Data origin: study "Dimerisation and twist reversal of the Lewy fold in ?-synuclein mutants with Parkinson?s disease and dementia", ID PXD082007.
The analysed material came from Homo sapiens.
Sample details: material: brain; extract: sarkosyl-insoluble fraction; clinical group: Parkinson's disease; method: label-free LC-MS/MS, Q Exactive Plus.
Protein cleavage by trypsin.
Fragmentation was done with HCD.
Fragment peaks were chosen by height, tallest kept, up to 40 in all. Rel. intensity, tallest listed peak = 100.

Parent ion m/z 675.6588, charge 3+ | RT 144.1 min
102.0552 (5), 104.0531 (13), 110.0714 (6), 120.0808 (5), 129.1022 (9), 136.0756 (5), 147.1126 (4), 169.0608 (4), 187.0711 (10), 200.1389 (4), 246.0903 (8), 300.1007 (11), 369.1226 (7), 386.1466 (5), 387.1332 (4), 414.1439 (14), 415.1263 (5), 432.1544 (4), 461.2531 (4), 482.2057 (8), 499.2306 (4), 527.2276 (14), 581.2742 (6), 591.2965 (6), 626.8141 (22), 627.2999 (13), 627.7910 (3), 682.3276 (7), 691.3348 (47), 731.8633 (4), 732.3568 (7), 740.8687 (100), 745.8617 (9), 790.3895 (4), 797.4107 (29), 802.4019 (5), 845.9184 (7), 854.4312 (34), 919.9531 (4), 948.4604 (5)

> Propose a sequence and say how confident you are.
1) EGMNIVEAMERFGSRNGK, probability 0.99

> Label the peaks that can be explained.
102.0552 a1 | 104.0531 imm M | 120.0808 imm F | 129.1022 y1-H2O | 147.1126 y1 | 169.0608 b2-H2O | 187.0711 b2 | 246.0903 internal MN | 300.1007 b3-H2O | 414.1439 b4-H2O | 415.1263 b4-NH3 | 432.1544 b4 | 461.2531 y8++ | 527.2276 b5-H2O | 591.2965 y10++ | 626.8141 y11++ | 682.3276 y12-H2O++ | 691.3348 y12++ | 731.8633 y13-H2O++ | 732.3568 y13-NH3++ | 740.8687 y13++ | 797.4107 y14++ | 845.9184 y15-NH3++ | 854.4312 y15++ | 919.9531 y16++ | 948.4604 y17++

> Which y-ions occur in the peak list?
y1, y8, y10, y11, y12, y13, y14, y15, y16 and y17.